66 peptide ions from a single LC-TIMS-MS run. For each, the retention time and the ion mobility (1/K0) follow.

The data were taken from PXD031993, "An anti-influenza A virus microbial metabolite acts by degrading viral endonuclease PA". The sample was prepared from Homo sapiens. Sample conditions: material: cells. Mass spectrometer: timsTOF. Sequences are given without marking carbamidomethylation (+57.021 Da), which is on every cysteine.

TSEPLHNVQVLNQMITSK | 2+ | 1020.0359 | 56.2 min | 1.199
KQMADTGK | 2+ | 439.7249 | 2.2 min | 0.784
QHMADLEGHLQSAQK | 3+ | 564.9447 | 18.9 min | 0.880
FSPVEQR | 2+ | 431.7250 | 14.9 min | 0.785
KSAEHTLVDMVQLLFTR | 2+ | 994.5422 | 85.3 min | 1.225
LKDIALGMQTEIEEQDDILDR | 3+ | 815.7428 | 66.1 min | 0.972
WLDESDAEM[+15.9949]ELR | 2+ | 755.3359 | 46.1 min | 1.022
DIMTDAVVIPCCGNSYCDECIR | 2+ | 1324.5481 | 66.3 min | 1.326
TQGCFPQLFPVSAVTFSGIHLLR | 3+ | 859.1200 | 87.3 min | 1.133
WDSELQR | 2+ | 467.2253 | 20.5 min | 0.810
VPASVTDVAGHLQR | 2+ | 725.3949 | 33.8 min | 1.070
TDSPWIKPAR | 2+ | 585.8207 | 23.2 min | 0.932
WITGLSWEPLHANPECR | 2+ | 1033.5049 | 67.3 min | 1.217
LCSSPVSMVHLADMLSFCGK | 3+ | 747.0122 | 80.4 min | 0.907
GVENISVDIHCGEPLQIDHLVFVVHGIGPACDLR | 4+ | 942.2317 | 79.3 min | 1.127
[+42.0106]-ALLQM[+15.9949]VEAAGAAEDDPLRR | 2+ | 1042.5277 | 63.2 min | 1.209
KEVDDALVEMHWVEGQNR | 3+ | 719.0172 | 50.1 min | 0.911
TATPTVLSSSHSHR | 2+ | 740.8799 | 9.9 min | 1.064
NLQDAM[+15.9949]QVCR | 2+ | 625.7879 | 13.4 min | 0.917
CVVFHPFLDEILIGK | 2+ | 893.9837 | 81.0 min | 1.164
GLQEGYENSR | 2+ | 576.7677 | 12.0 min | 0.907
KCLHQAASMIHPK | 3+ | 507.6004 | 8.3 min | 0.819
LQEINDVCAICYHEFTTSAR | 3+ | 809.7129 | 53.5 min | 1.013
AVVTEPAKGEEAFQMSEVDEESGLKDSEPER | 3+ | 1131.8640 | 44.7 min | 1.177
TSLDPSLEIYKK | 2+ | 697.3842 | 38.4 min | 1.006
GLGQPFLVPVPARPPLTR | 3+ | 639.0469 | 68.8 min | 0.864
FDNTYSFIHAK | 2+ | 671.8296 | 37.3 min | 1.020
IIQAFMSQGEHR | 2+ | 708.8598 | 31.0 min | 1.034
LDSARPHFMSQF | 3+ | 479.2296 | 43.3 min | 0.755
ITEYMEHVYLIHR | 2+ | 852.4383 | 42.5 min | 1.123
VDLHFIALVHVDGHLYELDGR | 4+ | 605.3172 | 73.6 min | 0.898
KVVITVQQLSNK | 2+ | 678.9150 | 29.8 min | 0.968
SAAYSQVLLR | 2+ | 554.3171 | 39.5 min | 0.897
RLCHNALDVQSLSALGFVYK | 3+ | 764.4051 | 66.3 min | 0.932
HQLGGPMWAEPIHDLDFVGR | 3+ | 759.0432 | 69.3 min | 0.935
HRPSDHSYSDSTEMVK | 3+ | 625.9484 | 8.4 min | 0.911
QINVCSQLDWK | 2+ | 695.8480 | 48.8 min | 0.984
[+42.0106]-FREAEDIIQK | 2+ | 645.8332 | 31.3 min | 0.983
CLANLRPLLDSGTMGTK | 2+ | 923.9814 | 54.5 min | 1.159
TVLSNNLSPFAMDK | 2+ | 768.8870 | 58.9 min | 1.045
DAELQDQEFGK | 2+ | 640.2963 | 26.0 min | 0.932
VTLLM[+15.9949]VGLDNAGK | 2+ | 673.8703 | 50.0 min | 0.980
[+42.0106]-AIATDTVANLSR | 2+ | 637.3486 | 38.6 min | 0.960
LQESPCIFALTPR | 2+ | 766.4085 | 63.4 min | 1.042
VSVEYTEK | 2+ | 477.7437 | 14.9 min | 0.825
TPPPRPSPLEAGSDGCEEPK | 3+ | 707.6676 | 22.2 min | 0.911
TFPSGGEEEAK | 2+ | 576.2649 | 13.7 min | 0.891
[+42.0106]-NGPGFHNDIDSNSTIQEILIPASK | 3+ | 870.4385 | 74.7 min | 0.987
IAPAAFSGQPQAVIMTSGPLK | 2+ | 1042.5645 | 66.9 min | 1.241
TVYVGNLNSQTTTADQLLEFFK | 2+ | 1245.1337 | 86.1 min | 1.329
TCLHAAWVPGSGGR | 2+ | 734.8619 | 31.6 min | 1.014
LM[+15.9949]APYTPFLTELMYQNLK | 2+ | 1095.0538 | 88.4 min | 1.248
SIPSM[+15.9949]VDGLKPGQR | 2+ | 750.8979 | 26.0 min | 1.052
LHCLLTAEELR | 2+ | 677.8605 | 38.9 min | 1.004
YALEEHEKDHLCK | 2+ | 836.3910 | 10.7 min | 1.088
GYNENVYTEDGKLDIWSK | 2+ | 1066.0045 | 51.9 min | 1.212
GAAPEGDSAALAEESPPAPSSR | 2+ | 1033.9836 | 30.1 min | 1.172
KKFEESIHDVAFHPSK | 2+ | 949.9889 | 21.6 min | 1.153
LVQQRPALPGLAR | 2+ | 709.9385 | 35.0 min | 1.047
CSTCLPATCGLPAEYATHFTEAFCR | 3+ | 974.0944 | 74.6 min | 1.034
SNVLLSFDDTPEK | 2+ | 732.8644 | 55.1 min | 1.014
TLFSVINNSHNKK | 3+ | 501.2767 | 27.4 min | 0.792
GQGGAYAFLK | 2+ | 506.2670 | 38.8 min | 0.835
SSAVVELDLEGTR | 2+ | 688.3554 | 47.9 min | 0.981
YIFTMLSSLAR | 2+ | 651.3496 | 80.1 min | 0.977
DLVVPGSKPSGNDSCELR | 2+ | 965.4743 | 32.7 min | 1.142